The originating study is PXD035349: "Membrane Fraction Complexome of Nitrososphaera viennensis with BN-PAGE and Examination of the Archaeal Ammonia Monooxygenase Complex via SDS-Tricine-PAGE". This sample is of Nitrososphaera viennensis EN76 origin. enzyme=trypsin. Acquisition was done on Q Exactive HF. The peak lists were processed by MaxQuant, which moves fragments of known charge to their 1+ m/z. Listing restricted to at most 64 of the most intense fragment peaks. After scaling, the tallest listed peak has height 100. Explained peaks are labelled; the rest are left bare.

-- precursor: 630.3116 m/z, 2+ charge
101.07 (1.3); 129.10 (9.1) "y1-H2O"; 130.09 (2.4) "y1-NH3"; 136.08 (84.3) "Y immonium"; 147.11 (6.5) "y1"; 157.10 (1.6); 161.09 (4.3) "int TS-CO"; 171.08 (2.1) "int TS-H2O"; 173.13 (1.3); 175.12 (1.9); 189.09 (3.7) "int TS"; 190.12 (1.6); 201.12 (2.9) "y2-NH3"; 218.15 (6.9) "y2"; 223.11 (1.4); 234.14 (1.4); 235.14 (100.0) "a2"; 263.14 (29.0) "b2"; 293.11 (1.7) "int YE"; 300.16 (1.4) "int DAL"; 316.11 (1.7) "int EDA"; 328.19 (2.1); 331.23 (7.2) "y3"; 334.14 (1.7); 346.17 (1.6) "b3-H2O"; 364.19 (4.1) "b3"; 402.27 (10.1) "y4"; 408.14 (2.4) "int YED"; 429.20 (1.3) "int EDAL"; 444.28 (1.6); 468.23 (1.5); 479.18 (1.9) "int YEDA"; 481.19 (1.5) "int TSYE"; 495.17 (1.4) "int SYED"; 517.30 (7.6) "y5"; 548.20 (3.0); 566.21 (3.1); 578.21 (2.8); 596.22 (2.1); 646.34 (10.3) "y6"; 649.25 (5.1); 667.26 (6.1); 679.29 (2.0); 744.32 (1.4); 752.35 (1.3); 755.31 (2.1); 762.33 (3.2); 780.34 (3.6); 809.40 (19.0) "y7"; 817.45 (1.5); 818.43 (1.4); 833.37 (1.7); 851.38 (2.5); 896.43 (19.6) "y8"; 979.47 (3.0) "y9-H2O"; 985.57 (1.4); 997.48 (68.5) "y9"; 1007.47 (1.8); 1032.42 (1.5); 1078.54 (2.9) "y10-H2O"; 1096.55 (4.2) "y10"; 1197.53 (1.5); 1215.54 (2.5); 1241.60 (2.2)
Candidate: YVTSYEDALAK (0.99)
Molecular formula: C57H86N12O20; Precursor mass error: +0.4 ppm; Backbone bonds with an ion: 10 of 10; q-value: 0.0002; Protein match: Copper resistance protein CopC/CopD (NVIE_014300, A0A060HK45); Location: 147-157; Observed mass: 1258.609 Da